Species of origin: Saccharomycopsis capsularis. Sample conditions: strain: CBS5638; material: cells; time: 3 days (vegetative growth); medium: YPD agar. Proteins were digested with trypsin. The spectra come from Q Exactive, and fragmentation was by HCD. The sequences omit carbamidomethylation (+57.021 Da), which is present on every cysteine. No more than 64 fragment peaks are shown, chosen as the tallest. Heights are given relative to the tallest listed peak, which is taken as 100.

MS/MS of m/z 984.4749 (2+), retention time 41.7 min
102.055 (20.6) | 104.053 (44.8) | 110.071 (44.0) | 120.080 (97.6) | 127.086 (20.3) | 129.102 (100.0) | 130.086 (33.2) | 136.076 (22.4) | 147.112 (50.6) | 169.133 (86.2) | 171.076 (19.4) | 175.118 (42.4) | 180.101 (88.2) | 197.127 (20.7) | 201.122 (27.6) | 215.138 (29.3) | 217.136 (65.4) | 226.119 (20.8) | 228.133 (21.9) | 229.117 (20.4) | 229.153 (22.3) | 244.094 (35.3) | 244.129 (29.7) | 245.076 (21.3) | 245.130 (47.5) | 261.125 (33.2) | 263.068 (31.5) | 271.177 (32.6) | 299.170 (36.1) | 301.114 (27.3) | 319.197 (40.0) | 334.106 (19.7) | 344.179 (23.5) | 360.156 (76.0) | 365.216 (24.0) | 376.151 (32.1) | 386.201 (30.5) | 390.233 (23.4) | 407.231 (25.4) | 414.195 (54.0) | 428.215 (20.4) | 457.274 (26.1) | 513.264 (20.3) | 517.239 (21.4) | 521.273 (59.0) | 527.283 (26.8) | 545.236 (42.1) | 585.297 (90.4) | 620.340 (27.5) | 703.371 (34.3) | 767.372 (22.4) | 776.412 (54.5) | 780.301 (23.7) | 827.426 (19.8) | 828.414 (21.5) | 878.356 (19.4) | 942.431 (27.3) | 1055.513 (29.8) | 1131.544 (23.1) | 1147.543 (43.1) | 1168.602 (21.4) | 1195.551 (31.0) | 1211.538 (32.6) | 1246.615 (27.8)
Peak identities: y1 = 147.11, y3 = 407.23, y4 = 521.27, y5 = 620.34, y6 = 767.37, b2 = 245.13, b3 = 360.16, b6 = 545.24, y1-H2O = 129.10, y1-NH3 = 130.09, y4-CH4SO = 457.27, a2 = 217.14, a6 = 517.24, int. GGL = 228.13, int. DAG = 244.09, int. AGGL = 299.17, int. DAGG = 301.11, E immonium = 102.06, M immonium = 104.05
Rank 1: IMDAGGLVSDEIM[Oxidation]VNM[Oxidation]IK
Match confidence: 0.90
Not ruled out: none found
Modifications: oxidation on M13 and oxidation on M16 | Calculated mass: 1966.9414 Da | Error: -3.1 ppm | Bonds covered: 8 of 17 | Protein match: Adenylate kinase (ADK1, A0AAV5QXF8) | Residues: 86-103 | Observed mass: 1966.935 Da